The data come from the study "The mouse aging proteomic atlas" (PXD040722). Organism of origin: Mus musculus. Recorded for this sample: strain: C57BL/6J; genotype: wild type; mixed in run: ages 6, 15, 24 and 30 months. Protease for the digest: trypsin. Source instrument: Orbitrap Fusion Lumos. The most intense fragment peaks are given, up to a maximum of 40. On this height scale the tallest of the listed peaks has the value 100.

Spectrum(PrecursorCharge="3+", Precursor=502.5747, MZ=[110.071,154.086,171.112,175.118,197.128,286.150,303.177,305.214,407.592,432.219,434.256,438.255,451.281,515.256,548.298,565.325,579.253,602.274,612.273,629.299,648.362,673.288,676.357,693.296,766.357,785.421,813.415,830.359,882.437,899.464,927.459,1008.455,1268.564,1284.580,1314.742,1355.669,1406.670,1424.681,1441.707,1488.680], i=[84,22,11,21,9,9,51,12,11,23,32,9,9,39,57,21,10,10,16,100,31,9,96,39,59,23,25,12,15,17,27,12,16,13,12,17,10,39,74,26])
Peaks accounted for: 175.118 y(1) +R; 303.177 y(2) +Q; 432.219 y(3) +E; 579.253 y(4) +M[Oxidation]; 693.296 y(5) +N; 830.359 y(6) +H; 434.256 b(1) +[TMTpro]-E; 548.298 b(2) +N; 676.357 b(3) +Q; 813.415 b(4) +H; 927.459 b(5) +N; 602.274 b(7)^2+ +M[Oxidation]E; 286.150 y(2)-NH3; 515.256 y(4)-CH4SO; 629.299 y(5)-CH4SO; 766.357 y(6)-CH4SO; 1008.455 y(8)-CH4SO; 648.362 a(3); 785.421 a(4); 899.464 a(5); 110.071 H immonium; 305.214 whole tag
Plausible peptides:
#1 [TMTpro]-ENQHNM[Oxidation]EQR - 0.99
Molecular formula: C53[13C]7H97N19[15N]2O22S
Theoretical neutral mass: 1504.7013 Da
Precursor mass error: +0.6 ppm
Explained intensity: 70%
Backbone bonds with an ion: 8 of 8
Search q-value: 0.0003
From protein: Caveolae-associated protein 2 (Cavin2, Q63918)
Protein's organism: Mus musculus
Order not shown by the fragments: none